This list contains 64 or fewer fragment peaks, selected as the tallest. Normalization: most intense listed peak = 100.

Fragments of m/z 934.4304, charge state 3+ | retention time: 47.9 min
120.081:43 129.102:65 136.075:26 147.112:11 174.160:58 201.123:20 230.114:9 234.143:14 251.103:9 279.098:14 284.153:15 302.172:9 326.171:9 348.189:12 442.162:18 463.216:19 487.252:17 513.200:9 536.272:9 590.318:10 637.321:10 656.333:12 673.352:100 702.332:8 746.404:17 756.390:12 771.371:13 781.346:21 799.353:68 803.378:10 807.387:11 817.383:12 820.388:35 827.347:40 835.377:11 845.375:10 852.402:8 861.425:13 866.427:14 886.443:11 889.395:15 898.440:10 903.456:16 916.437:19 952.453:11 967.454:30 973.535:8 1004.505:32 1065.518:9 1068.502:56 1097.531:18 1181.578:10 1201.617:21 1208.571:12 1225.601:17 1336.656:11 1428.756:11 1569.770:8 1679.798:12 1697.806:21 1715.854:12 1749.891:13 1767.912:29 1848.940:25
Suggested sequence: TVTYATQTSSGSFSDSITFM[+15.9949]PLDNSK (secure, 99%)
PTMs: oxidation on M20
Elemental formula: C120H185N29O46S
Calculated mass: 2800.2749 Da
Bond coverage: 14 of 25
Neutral mass: 2800.269 Da
Stretches of unproven order: T1-V2, Y4-A5, Q7-T8, S9-S16, P21-L22
Fragment annotation:
120.081 43 immonium F
129.102 65 y1-H2O
136.075 26 immonium Y
147.112 11 y1
174.160 58 n/a
201.123 20 b2
230.114 9 n/a
234.143 14 y2
251.103 9 n/a
279.098 14 n/a
284.153 15 n/a
302.172 9 b3
326.171 9 int. PLD
348.189 12 y3
442.162 18 n/a
463.216 19 y4
487.252 17 n/a
513.200 9 n/a
536.272 9 b5
590.318 10 n/a
637.321 10 b6
656.333 12 y6-NH3
673.352 100 y6
702.332 8 n/a
746.404 17 n/a
756.390 12 y7-CH4SO
771.371 13 n/a
781.346 21 n/a
799.353 68 n/a
803.378 10 n/a
807.387 11 n/a
817.383 12 n/a
820.388 35 y7
827.347 40 n/a
835.377 11 n/a
845.375 10 n/a
852.402 8 n/a
861.425 13 n/a
866.427 14 b8
886.443 11 n/a
889.395 15 n/a
898.440 10 n/a
903.456 16 y8-CH4SO
916.437 19 n/a
952.453 11 n/a
967.454 30 y8
973.535 8 n/a
1004.505 32 y9-CH4SO
1065.518 9 n/a
1068.502 56 y9
1097.531 18 n/a
1181.578 10 y10
1201.617 21 n/a
1208.571 12 n/a
1225.601 17 n/a
1336.656 11 n/a
1428.756 11 n/a
1569.770 8 n/a
1679.798 12 n/a
1697.806 21 y16-CH4SO
1715.854 12 n/a
1749.891 13 n/a
1767.912 29 n/a
1848.940 25 n/a

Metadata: The sample was digested using trypsin.